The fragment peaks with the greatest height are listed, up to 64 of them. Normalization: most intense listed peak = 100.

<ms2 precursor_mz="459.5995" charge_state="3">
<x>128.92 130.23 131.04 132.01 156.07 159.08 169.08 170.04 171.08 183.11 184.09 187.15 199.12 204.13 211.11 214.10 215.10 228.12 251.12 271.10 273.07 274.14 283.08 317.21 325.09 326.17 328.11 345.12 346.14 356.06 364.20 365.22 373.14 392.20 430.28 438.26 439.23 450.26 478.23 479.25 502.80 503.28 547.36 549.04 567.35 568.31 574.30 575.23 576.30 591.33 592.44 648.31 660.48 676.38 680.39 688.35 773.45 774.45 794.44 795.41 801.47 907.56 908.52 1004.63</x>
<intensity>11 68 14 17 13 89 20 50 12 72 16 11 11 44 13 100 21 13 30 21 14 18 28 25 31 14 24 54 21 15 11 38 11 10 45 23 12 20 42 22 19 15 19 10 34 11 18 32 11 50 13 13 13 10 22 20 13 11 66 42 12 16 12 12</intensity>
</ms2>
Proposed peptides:
* WWPINLHLIGK (high, 99%)
Mods: none
Elemental formula: C69H101N17O13
Mass error: +0.1 ppm
Matched intensity: 30%
Backbone bonds with an ion: 8 of 10
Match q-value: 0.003
Organism: Trichodesmium erythraeum
Measured neutral mass: 1375.777 Da
Order taken from the database: G10-K11
Peak identities:
159.08  imm. W
204.13  y2
317.21  y3
345.12  a2
373.14  b2
430.28  y4
502.80  y9(2+)
567.35  y5
568.31  y5+i
680.39  y6
794.44  y7
795.41  y7+i
907.56  y8
1004.63  y9

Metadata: Sample: Trichodesmium erythraeum IMS101. Sample conditions: strain: IMS101. Protein digestion was performed with trypsin. Instrument used: Orbitrap Fusion. Fragment m/z values are accurate only to about 0.5.